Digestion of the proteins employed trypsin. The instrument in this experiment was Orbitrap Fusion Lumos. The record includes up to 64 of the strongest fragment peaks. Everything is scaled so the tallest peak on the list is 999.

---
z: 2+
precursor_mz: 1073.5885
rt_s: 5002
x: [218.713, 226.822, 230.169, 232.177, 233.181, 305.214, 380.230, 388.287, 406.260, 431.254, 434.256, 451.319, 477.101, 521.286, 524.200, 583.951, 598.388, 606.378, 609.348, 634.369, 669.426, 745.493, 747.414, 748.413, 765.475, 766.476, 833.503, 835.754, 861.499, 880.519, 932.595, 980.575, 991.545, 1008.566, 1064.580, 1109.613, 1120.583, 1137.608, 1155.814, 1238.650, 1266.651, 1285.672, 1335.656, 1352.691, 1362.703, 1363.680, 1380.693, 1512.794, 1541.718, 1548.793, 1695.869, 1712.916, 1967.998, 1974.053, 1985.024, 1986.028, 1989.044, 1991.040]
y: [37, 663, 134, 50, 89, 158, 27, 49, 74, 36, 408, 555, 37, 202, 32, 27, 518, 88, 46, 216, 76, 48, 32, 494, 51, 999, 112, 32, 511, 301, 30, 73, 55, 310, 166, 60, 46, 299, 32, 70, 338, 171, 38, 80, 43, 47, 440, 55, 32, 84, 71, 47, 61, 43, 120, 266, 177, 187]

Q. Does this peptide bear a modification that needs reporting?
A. Yes. What should be reported: a TMTpro tag on the N-terminus and a TMTpro tag on K13.

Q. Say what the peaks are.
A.
m/z 451.32: y1 +K[TMTpro]
m/z 598.39: y2 +F
m/z 669.43: y3 +A
m/z 766.48: y4 +P
m/z 880.52: y5 +N
m/z 1285.67: y8 +FEE
m/z 1512.79: y10 +NL
m/z 1712.92: y12 +SL
m/z 434.26: b1 +[TMTpro]-E
m/z 521.29: b2 +S
m/z 634.37: b3 +L
m/z 748.41: b4 +N
m/z 861.50: b5 +L
m/z 1008.57: b6 +F
m/z 1137.61: b7 +E
m/z 1266.65: b8 +E
m/z 1380.69: b9 +N
m/z 1548.79: b11 +PA
m/z 991.55: b6-NH3
m/z 1120.58: b7-NH3
m/z 406.26: a1
m/z 606.38: a3
m/z 833.50: a5
m/z 980.58: a6
m/z 1109.61: a7
m/z 1238.65: a8
m/z 1352.69: a9
m/z 1064.58: precursor-H2O++
m/z 305.21: intact tag

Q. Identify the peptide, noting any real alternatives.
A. [TMTpro]-ESLNLFEENPAFK[TMTpro] (secure)

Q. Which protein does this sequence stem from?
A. dTDP-glucose 4,6-dehydratase (rmlB, Q6MLY4), residues 117 to 129.

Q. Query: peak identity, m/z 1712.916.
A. m/z 1712.916 is identified as y12, representing the last 12 residues (SLNLFEENPAFK), charge 1+.

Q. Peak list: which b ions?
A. b1, b2, b3, b4, b5, b6, b7, b8, b9 and b11.